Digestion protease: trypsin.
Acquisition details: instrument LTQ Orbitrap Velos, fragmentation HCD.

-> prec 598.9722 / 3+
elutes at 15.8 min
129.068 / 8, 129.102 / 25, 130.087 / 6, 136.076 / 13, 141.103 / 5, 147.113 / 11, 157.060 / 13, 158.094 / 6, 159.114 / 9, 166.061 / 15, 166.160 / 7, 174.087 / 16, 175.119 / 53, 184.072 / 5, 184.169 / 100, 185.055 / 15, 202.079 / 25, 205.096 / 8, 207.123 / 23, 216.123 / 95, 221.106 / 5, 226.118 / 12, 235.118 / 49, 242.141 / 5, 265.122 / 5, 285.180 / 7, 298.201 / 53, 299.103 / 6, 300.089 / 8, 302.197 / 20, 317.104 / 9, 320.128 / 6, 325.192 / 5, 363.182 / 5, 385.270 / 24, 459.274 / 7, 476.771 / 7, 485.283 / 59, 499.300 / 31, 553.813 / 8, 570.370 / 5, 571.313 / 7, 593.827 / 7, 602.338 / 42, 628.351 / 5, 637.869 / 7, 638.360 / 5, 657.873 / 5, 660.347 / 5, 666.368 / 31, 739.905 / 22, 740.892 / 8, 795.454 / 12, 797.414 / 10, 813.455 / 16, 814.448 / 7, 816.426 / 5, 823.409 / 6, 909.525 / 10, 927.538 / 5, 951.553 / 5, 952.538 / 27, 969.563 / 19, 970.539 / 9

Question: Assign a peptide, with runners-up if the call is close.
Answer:
1) NSDFGAPHPQVQSVRR [0.99]

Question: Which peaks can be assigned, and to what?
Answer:
- 158.094: y(1)-NH3
- 174.087: a(2)
- 175.119: y(1)
- 184.072: b(2)-H2O
- 185.055: b(2)-NH3
- 226.118: int(GAP)
- 476.771: y(8)-NH3^2
- 485.283: y(8)^2
- 553.813: y(9)^2
- 593.827: y(10)-NH3^2
- 602.338: y(10)^2
- 628.351: y(5)-NH3
- 666.368: y(12)^2
- 739.905: y(13)^2
- 797.414: y(14)^2
- 951.553: y(8)-H2O
- 952.538: y(8)-NH3
- 969.563: y(8)

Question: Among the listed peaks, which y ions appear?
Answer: y1, y8, y9, y10, y12, y13 and y14.